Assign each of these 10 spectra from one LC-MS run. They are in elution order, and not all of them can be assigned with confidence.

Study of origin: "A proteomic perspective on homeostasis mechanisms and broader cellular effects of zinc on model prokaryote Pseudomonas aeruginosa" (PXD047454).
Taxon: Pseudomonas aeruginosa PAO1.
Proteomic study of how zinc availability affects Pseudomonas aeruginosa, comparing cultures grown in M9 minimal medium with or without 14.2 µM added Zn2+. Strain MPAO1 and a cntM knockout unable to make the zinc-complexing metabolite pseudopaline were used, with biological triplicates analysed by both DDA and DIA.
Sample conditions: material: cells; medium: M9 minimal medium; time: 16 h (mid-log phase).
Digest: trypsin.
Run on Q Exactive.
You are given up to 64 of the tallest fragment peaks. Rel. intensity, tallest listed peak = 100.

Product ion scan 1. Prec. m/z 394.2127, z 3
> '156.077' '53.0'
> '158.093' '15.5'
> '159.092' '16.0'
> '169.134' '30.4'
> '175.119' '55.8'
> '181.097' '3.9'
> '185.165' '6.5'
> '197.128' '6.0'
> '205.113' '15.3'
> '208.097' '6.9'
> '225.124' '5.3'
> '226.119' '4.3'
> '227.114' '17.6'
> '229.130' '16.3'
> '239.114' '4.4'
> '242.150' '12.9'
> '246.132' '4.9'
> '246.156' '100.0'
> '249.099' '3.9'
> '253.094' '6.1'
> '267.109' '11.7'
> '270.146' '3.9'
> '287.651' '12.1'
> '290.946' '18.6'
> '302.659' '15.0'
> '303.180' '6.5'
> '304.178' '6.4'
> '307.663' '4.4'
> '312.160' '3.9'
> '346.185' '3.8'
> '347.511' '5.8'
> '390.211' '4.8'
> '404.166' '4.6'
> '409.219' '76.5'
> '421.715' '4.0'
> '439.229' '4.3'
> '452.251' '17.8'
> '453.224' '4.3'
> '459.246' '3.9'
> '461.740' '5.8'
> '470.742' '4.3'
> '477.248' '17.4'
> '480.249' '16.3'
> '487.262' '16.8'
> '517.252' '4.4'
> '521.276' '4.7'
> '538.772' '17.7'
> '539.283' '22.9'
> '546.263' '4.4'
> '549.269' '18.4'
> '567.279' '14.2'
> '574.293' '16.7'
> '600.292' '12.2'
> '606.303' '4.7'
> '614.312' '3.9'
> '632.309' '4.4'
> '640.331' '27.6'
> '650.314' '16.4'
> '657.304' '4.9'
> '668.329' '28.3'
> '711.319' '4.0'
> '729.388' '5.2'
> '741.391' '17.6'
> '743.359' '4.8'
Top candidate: IQPVEHHLAH
Confidence: fairly confident, 90%
Bond coverage: 7 of 9; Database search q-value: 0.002; Protein match: Probable carbamoyl transferase (PA5005, Q9HUG0)
Fragment annotation: 156.077 (y1); 225.124 (b2-NH3); 227.114 (y2); 242.150 (b2); 307.663 (y5²⁺); 421.715 (y7²⁺); 459.246 (y4-H2O); 477.248 (y4); 614.312 (y5); 743.359 (y6)

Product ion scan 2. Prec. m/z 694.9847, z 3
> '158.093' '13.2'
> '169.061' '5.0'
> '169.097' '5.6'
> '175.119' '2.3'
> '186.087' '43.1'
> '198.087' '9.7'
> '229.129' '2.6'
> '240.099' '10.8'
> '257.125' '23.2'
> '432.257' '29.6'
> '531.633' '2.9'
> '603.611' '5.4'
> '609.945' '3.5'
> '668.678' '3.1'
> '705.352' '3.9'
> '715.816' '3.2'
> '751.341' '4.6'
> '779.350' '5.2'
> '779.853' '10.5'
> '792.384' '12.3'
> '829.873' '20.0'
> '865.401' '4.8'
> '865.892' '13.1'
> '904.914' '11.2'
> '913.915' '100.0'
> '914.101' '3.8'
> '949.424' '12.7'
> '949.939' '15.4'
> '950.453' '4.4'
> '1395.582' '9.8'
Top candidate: unknown

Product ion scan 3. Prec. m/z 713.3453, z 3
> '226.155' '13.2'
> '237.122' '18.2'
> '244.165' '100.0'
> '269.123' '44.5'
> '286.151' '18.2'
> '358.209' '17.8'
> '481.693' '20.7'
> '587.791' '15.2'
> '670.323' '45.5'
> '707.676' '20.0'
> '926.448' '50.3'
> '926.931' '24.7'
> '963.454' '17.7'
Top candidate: ERPVATGHDEQSWAQNRR with an M+1 precursor
Confidence: tentative, 60%
Lower-ranked matches: anything else, tentative, 40%
Fragment annotation: 269.123 (b2-NH3); 286.151 (b2); 587.791 (y9²⁺); 926.448 (y16²⁺); 963.454 (b9)

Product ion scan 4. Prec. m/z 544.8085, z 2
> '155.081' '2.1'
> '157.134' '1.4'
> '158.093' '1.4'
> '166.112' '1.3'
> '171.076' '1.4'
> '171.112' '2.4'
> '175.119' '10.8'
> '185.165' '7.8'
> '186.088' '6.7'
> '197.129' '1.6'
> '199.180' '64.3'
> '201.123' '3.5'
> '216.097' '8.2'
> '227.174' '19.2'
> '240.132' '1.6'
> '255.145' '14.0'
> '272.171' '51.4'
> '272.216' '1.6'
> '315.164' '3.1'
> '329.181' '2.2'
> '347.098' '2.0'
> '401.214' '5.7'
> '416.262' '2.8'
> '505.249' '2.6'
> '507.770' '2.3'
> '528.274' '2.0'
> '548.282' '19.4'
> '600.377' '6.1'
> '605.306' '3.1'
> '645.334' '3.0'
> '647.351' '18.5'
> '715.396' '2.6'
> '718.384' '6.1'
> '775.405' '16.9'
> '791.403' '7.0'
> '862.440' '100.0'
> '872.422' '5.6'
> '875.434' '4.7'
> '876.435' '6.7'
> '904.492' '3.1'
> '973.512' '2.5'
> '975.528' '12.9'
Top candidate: ILSGAVFEPR
Confidence: confident, 99%
Bond coverage: 9 of 9; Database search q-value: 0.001; Protein match: Electron transfer flavoprotein-ubiquinone oxidoreductase (PA2953, Q9HZP5)
Fragment annotation: 158.093 (y1-NH3); 171.112 (int. AV); 175.119 (y1); 199.180 (a2); 201.123 (int. LS); 216.097 (int. SGA); 227.174 (b2); 255.145 (y2-NH3); 272.171 (y2); 315.164 (int. SGAV); 329.181 (int. LSGA); 401.214 (y3); 548.282 (y4); 647.351 (y5); 718.384 (y6); 775.405 (y7); 862.440 (y8); 975.528 (y9)

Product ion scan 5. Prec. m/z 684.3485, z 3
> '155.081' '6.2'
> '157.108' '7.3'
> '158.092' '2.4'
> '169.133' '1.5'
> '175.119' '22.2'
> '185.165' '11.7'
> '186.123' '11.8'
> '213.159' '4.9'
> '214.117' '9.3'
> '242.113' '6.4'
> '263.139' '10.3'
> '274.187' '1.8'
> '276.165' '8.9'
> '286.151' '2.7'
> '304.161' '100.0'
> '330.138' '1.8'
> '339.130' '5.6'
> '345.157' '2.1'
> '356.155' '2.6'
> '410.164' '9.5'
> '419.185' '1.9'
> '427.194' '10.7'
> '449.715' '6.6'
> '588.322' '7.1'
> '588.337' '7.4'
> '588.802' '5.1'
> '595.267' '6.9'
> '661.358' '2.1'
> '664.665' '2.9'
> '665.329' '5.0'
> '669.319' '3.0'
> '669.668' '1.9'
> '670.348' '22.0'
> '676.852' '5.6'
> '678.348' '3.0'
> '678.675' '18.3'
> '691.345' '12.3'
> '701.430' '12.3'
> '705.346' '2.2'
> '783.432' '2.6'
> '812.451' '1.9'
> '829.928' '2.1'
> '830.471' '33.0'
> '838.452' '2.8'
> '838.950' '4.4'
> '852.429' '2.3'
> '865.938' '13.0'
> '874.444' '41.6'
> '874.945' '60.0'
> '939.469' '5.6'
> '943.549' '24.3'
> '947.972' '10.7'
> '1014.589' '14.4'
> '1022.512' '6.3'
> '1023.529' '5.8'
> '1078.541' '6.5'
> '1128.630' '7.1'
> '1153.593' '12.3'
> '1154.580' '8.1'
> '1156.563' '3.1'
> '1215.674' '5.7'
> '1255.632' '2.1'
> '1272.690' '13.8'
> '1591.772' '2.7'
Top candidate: RPVTTDLLAADSGVTLDER + a sodium ion in place of a proton (+21.982 Da) (site open)
Confidence: tentative, 40%
Lower-ranked matches: anything else, tentative, 60%
Fragment annotation: 157.108 (y1-H2O); 158.092 (y1-NH3); 175.119 (y1); 286.151 (y2-H2O); 304.161 (y2); 449.715 (y8²⁺); 670.348 (b6); 678.348 (precursor-H2O³⁺); 678.675 (precursor-NH3³⁺); 691.345 (y13²⁺); 783.432 (b7); 865.938 (b17-NH3²⁺); 874.444 (b17²⁺); 874.945 (b17²⁺ isotope); 939.469 (y18-NH3²⁺); 947.972 (y18²⁺)

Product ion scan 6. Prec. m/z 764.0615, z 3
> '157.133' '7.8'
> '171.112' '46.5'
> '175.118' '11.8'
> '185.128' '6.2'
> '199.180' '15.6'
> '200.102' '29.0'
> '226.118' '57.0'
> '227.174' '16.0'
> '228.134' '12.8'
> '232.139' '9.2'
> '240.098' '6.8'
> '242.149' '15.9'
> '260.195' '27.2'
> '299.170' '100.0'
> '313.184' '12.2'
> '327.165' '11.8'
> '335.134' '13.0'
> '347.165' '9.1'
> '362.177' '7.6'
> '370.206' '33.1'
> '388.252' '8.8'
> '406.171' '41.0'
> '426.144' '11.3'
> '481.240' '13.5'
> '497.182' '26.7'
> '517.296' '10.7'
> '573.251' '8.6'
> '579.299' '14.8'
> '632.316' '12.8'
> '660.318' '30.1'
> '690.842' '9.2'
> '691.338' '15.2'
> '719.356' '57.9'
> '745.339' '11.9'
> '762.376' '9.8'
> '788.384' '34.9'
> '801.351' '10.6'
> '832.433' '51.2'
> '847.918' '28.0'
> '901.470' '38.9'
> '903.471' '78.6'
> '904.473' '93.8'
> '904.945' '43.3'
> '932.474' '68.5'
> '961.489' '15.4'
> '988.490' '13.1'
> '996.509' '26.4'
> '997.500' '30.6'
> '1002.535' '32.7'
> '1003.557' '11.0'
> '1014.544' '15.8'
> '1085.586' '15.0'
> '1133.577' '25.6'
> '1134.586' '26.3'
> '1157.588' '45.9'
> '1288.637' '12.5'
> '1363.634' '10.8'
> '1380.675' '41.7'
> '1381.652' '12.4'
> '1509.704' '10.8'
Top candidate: AVQAINALEPQMVALSDEQLK + a sodium ion in place of a proton (+21.982 Da) (site open)
Confidence: fairly confident, 90%
Protein match: Protein translocase subunit SecA (secA, Q9LCT3)
Fragment annotation: 157.133 (int. AI-CO); 171.112 (b2); 185.128 (int. AI); 200.102 (int. QA); 226.118 (int. PQ); 228.134 (int. VQ); 242.149 (int. QL); 260.195 (y2); 299.170 (b3); 313.184 (int. QAI); 370.206 (b4); 388.252 (y3); 517.296 (y4); 632.316 (y5); 719.356 (y6); 832.433 (y7); 903.471 (y8); 932.474 (b9); 996.509 (y18²⁺); 1002.535 (y9); 1133.577 (y10); 1134.586 (y10 isotope); 1157.588 (b11); 1288.637 (b12); 1509.704 (y13)

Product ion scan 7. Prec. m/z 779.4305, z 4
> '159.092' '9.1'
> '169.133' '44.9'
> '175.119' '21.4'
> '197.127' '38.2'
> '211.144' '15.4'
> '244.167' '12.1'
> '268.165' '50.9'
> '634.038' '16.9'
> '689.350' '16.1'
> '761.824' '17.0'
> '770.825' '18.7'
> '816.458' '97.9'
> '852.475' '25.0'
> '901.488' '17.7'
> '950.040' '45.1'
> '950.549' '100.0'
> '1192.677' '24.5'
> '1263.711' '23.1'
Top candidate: ISDPLYLNGELPVAPSAIAAEGHVSLVRPK with an M+1 precursor
Confidence: tentative, 55%
Lower-ranked matches: anything else, tentative, 45%
Fragment annotation: 244.167 (y2); 268.165 (int. PVA); 689.350 (b6); 816.458 (y16²⁺); 950.040 (y19²⁺); 950.549 (y19²⁺ isotope); 1192.677 (y11); 1263.711 (y12)

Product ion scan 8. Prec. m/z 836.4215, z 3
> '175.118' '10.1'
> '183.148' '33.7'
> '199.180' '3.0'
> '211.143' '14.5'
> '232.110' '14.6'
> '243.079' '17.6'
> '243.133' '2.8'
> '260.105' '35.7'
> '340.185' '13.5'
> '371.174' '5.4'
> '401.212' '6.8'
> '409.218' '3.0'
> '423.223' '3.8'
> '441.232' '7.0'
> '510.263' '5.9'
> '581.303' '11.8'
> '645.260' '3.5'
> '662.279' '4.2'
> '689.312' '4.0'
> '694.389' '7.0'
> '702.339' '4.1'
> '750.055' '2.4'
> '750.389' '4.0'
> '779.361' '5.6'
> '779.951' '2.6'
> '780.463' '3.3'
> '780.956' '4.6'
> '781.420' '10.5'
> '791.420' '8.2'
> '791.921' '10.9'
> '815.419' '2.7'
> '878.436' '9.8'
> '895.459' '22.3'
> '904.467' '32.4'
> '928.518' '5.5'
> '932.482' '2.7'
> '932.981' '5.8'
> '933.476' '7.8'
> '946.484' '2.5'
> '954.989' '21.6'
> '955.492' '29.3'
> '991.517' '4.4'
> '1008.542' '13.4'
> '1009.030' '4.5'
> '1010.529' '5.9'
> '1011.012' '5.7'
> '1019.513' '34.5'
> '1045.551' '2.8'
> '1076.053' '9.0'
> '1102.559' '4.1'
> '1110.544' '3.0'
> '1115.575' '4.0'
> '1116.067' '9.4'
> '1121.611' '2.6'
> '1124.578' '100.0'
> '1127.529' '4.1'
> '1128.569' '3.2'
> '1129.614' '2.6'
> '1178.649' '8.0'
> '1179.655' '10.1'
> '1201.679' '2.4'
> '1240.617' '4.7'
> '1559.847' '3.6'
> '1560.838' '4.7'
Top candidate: VC[+57.0215]PIETPEGPNIGLINSLATYAR with a sodium ion in place of a proton (+21.982 Da) (unlocalised)
Confidence: fairly confident, 90%
Protein match: DNA-directed RNA polymerase subunit beta (rpoB, Q51561)
Fragment annotation: 175.118 (y1); 183.148 (int. PI-CO); 211.143 (int. PI); 232.110 (a2); 243.133 (int. IE); 260.105 (b2); 340.185 (int. PIE); 371.174 (int. C[+57.0215]PI); 409.218 (y3); 441.232 (int. PIET); 510.263 (y4); 581.303 (y5); 689.312 (int. PIETPE[+21.9819]); 694.389 (y6); 750.055 (y21³⁺); 750.389 (y21³⁺ isotope); 781.420 (y7); 878.436 (y8-NH3); 895.459 (y8); 904.467 (y17²⁺); 946.484 (y18-NH3²⁺); 954.989 (y18²⁺); 955.492 (y18²⁺ isotope); 991.517 (y9-NH3); 1008.542 (y9); 1019.513 (y19²⁺); 1076.053 (y20²⁺); 1115.575 (y21-H2O²⁺); 1116.067 (y21-NH3²⁺); 1124.578 (y21²⁺); 1178.649 (y11); 1179.655 (y11 isotope); 1559.847 (y15); 1560.838 (y15 isotope)

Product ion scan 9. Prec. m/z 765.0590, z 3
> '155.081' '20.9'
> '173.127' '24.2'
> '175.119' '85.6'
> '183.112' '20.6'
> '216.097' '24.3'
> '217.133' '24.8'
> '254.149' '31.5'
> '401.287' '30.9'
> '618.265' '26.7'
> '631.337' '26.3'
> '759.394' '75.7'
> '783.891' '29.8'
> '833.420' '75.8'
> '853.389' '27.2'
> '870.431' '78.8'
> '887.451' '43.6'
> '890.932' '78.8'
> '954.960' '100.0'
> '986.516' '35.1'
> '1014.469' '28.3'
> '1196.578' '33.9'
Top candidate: LSALQDVGSATELVQGADDILR plus a sodium ion in place of a proton (+21.982 Da), site not determined
Confidence: tentative, 40%
Lower-ranked matches: anything else, tentative, 60%
Fragment annotation: 173.127 (a2); 175.119 (y1); 183.112 (b2-H2O); 216.097 (int. GSA); 254.149 (b3-H2O); 401.287 (y3); 631.337 (y5); 759.394 (y7); 783.891 (y15²⁺); 833.420 (y16²⁺); 870.431 (y8-NH3); 887.451 (y8); 890.932 (y17²⁺); 954.960 (y18²⁺); 986.516 (y9)

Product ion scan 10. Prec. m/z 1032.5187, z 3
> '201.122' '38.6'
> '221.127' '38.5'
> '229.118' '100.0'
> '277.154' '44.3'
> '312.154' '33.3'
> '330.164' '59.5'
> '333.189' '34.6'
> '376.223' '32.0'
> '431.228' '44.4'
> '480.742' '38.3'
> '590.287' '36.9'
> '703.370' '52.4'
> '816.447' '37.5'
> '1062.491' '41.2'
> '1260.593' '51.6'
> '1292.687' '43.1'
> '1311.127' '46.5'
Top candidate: VETFVDTGGRPLGM[+15.9949]DFDAAGNLILADAWK
Confidence: fairly confident, 90%
Bond coverage: 8 of 28; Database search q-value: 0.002; Protein match: Strictosidine synthase conserved region domain-containing protein (PA1293, Q9I451)
Fragment annotation: 201.122 (a2); 229.118 (b2); 312.154 (b3-H2O); 330.164 (b3); 333.189 (y2); 590.287 (y5); 703.370 (y6); 816.447 (y7); 1062.491 (b10); 1260.593 (y24²⁺)